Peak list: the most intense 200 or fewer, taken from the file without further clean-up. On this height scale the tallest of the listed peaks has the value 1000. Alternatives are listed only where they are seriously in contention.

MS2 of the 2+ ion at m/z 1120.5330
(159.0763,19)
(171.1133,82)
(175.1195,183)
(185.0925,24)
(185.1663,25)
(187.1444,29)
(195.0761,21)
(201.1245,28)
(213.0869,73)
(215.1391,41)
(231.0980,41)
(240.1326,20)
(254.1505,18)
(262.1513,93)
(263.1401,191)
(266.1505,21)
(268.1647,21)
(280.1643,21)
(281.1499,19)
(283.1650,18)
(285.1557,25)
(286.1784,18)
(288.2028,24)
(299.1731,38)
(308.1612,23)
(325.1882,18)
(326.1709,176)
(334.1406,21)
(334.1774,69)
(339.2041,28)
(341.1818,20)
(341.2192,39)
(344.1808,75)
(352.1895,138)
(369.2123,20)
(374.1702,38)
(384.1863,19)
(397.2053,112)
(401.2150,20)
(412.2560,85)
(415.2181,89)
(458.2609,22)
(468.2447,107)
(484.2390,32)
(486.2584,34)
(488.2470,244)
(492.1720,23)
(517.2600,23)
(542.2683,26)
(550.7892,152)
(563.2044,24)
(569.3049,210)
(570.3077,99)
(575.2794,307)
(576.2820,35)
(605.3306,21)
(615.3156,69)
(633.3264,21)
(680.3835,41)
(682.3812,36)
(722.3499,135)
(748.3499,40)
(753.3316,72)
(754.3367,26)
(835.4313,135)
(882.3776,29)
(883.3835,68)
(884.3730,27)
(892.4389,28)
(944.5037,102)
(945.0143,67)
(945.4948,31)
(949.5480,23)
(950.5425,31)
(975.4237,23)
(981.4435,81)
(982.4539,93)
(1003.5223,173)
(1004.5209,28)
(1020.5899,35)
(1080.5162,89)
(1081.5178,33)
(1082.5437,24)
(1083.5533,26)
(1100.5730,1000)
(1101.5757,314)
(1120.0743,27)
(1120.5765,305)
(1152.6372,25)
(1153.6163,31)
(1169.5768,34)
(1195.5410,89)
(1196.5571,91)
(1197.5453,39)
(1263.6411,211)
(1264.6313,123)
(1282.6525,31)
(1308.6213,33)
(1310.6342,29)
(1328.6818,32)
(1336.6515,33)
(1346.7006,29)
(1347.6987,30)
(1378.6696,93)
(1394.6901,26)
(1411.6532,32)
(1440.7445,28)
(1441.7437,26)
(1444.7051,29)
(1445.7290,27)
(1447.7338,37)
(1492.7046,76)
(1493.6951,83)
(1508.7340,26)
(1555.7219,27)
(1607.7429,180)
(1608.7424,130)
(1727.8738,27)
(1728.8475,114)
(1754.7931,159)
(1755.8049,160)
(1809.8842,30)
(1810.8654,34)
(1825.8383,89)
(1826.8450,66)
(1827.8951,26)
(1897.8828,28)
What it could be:
  ETLAAFDNDYPPALFSPESR: 99%
Modified residues: none
Elemental formula: C101H146N24O34
Monoisotopic mass: 2239.0433 Da
Matched intensity: 57%
Bonds covered: 16 of 19
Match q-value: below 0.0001
Protein match: Uncharacterized protein (MXAN_5175, Q1D1Z5)
Taxon: Myxococcus xanthus
Precursor neutral mass: 2239.051 Da
Residues the ladder does not order: E1-T2, P12-A13, P17-E18
Marked peaks: 175.1195 (y1) | 262.1513 (y2) | 488.2470 (y4) | 575.2794 (y5) | 722.3499 (y6) | 835.4313 (y7) | 1003.5223 (y9) | 1100.5730 (y10) | 550.7892 (y10++) | 1263.6411 (y11) | 1378.6696 (y12) | 1492.7046 (y13) | 1607.7429 (y14) | 1754.7931 (y15) | 1825.8383 (y16) | 231.0980 (b2) | 344.1808 (b3) | 415.2181 (b4) | 486.2584 (b5) | 633.3264 (b6) | 748.3499 (b7) | 374.1702 (y3-NH3) | 1083.5533 (y10-NH3) | 213.0869 (b2-H2O) | 326.1709 (b3-H2O) | 397.2053 (b4-H2O) | 468.2447 (b5-H2O) | 615.3156 (b6-H2O) | 458.2609 (a5) | 605.3306 (a6) | 185.0925 (int(SP)) | 187.1444 (int(TL-CO)) | 215.1391 (int(TL)) | 266.1505 (int(PPA)) | 268.1647 (int(TLA-H2O)) | 286.1784 (int(TLA)) | 334.1406 (int(AFD)) | 492.1720 (int(FDND)) | 576.2820 (y5 isotope) | 1004.5209 (y9 isotope) | 1101.5757 (y10 isotope) | 1493.6951 (y13 isotope) | 1608.7424 (y14 isotope) | 1755.8049 (y15 isotope) | 1826.8450 (y16 isotope)

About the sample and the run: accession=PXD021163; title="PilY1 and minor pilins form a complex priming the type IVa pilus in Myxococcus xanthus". The sample material stems from Myxococcus xanthus DK 1622. The proteins underwent trypsin digestion. The instrument in this experiment was Q Exactive.